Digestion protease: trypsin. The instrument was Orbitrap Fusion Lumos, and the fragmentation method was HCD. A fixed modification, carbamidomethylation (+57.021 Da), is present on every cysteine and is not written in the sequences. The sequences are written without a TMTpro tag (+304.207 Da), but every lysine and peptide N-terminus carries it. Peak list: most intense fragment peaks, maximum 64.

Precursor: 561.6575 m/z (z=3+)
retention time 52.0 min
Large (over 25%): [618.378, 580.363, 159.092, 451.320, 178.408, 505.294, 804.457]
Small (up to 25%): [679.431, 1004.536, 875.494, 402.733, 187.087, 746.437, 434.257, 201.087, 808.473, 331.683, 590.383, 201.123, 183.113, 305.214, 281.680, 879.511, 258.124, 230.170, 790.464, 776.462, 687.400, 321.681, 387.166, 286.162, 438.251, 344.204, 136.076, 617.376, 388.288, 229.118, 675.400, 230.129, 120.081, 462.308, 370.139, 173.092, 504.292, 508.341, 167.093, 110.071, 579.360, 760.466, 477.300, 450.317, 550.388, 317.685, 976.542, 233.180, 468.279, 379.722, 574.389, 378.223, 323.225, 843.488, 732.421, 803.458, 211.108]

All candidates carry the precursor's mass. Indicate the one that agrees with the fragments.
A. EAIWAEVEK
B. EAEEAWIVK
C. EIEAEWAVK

The answer is EAIWAEVEK, option A.

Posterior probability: 99%
Peak annotations: 618.378 b3+ | 580.363 y2+ | 159.092 W immonium | 451.320 y1+ | 505.294 b2+ | 804.457 b4+ | 679.431 y3+ | 1004.536 b6+ | 875.494 b5+ | 434.257 b1+ | 201.087 internal-AE | 808.473 y4+ | 590.383 a3+ | 201.123 internal-EV-CO | 305.214 cleaved tag | 281.680 y2-H2O++ | 879.511 y5+ | 258.124 internal-WA | 790.464 y4-H2O+ | 776.462 a4+ | 387.166 internal-WAE | 229.118 internal-EV | 230.129 internal-WA-CO | 173.092 internal-AE-CO | 477.300 a2+ | 976.542 a6+ | 211.108 internal-EV-H2O